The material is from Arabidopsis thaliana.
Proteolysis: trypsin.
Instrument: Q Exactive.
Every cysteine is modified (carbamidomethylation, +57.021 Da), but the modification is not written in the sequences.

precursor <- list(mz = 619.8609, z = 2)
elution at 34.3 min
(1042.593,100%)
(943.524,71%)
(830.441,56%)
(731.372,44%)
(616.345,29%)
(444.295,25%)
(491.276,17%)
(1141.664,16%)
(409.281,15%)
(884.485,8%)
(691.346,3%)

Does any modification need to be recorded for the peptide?
The answer is no.

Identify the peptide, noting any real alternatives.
{"PVVLVDGDGIVR": "near certain"}

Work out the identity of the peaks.
  1042.59 y10
  943.52 y9
  830.44 y8
  731.37 y7
  616.35 y6
  444.30 y4
  1141.66 y11
  409.28 b4

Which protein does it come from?
Photosystem II CP47 reaction center protein (psbB, P56777), residues 367 to 378.

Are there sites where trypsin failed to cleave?
Zero missed sites.